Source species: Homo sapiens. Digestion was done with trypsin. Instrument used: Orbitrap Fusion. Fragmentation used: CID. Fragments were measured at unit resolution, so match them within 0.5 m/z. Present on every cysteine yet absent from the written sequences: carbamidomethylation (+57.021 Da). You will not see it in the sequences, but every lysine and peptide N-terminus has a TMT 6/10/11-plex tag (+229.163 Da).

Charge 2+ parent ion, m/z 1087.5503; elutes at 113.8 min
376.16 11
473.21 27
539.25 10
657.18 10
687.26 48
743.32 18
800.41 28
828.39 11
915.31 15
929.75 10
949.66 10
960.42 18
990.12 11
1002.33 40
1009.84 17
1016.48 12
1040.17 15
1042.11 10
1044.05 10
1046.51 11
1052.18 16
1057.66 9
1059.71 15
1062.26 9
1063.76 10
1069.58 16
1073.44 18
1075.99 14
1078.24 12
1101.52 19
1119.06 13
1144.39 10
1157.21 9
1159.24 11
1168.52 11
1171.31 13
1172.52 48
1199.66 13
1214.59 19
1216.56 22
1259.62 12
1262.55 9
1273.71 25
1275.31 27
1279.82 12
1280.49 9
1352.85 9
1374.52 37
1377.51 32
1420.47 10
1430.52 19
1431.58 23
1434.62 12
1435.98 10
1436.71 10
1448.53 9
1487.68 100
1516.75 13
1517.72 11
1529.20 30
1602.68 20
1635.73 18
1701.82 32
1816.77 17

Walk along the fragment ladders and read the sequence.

The precursor m/z of 1087.5503 at charge 2+ translates to a neutral mass of 2173.086 Da.

y-ion series, C-terminus onward, starting at 19.018 (water plus a proton):
y1 376.16: +357.14 = K(+229.16)
y2 539.25: +163.09 = Y
y4 828.39: +289.14 = a gap that could be C(+57.02) + E
y5 915.31: +86.92 = S
y6 1002.33: +87.02 = S
y7 1101.52: +99.19 = V
y8 1214.59: +113.07 = L/I
y9 1374.52: +159.93 = C(+57.02)
y10 1487.68: +113.16 = L/I
y11 1602.68: +115.00 = D
y12 1701.82: +99.14 = V
y13 1816.77: +114.95 = D
From the last y ion up to MH+: 357.32 = Q with the terminal +229.16

b series (read from the N-terminus; start 1.007, a proton):
b2 473.21: +472.20 = a gap that could be D + Q, or E + N, or G + W, or R + S, after taking off the terminal +229.16
b4 687.26: +214.05 = a gap that could be D + V, or L/I + T
b5 800.41: +113.15 = L/I
b6 960.42: +160.01 = C(+57.02)
b7 1073.44: +113.02 = L/I
b8 1172.52: +99.08 = V
b9 1259.62: +87.10 = S
b(n) 1635.73: +376.11 = a gap (residues unknown)
From: last b ion; to: whole peptide (MH+ - H2O); difference: 520.35 = a gap that could be K(+229.16) + Y

From these steps alone: QDVDLCLVSS[289.14 Da]YK. Each L may be isoleucine.

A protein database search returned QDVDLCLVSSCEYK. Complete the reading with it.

The gap of 289.14 is C[Carbamidomethyl]E, calculated 289.073.
Peptide mass: 2173.080 Da (calculated).

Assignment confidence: 0.99
Interpreted peaks: y10 1487.68; b8 1172.52; b4 687.26; y6 1002.33; y9 1374.52; y12 1701.82; b5 800.41; b2 473.21; y11 1602.68; y8 1214.59; y7 1101.52; b12 1635.73; b7 1073.44; b6 960.42; y13 1816.77; y5 915.31; b9 1259.62; y4 828.39; y1 376.16; y2 539.25